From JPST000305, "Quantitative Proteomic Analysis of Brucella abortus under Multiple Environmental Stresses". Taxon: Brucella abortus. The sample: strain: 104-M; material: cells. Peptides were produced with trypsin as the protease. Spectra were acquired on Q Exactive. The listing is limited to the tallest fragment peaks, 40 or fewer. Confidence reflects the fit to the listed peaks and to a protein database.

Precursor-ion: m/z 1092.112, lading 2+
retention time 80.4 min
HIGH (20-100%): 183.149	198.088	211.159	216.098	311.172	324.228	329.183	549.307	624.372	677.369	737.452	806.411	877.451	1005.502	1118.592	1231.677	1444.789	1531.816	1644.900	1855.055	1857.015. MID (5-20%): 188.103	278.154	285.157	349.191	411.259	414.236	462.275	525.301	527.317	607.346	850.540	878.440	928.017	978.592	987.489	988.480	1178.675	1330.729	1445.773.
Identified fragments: 278.15 y2; 349.19 y3; 462.28 y4; 549.31 y5; 677.37 y7; 806.41 y8; 877.45 y9; 1005.50 y10; 1118.59 y11; 1231.68 y12; 1330.73 y13; 1444.79 y14; 1531.82 y15; 1644.90 y16; 1855.06 y18; 928.02 y18²⁺; 216.10 b2; 329.18 b3; 987.49 y10-H2O; 988.48 y10-NH3; 198.09 b2-H2O; 311.17 b3-H2O; 188.10 a2; 324.23 internal IPI; 411.26 internal PILS; 414.24 internal LSNV; 525.30 internal PILSN; 624.37 internal PILSNV
Match: NTIPILSNVLLQAEGASLAMK 99%
Mods: none | Formula: C96H167N25O30S | Calculated mass: 2182.2031 Da | Explained intensity: 79% | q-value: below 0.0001 | Residues whose order the peaks leave open: N1-T2, P4-I5, G15-A16, M20-K21